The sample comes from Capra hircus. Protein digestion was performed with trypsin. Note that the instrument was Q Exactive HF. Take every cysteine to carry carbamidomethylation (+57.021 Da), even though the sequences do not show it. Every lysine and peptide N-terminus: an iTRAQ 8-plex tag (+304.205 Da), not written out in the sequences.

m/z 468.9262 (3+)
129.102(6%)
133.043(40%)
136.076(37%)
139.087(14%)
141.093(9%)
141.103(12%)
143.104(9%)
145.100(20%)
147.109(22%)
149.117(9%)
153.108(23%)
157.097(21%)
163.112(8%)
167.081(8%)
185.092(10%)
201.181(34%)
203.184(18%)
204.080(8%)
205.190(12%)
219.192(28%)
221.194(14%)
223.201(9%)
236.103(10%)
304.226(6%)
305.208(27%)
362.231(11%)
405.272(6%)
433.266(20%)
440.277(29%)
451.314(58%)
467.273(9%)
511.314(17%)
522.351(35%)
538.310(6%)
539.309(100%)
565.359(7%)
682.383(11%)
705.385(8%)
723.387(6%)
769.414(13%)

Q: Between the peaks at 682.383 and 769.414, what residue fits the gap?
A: Gap of 87.031 observed, consistent with residue mass 87.032 for serine (S).

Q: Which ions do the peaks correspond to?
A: 539.309 -> b2; 451.314 -> y1; 133.043 -> immonium C(cam); 136.076 -> immonium Y; 522.351 -> y2; 440.277 -> a1; 305.208 -> whole tag; 157.097 -> internal PS-CO; 511.314 -> a2; 769.414 -> y4; 682.383 -> y3; 185.092 -> internal PS; 705.385 -> b4-H2O; 167.081 -> internal PS-H2O; 723.387 -> b4

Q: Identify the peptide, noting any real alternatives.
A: YAPSCAK
ID confidence: 99%

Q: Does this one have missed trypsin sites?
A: Missed cleavages: none.

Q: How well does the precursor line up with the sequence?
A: Using the theoretical m/z of 468.9304, one obtains an error of -8.9 ppm.

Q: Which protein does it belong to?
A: PDZ and LIM domain protein 7 (A0A8C2QUI6), residues 400 to 406 (not unique: other genes encoding it, 4).

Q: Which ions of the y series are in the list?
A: y1, y2, y3 and y4.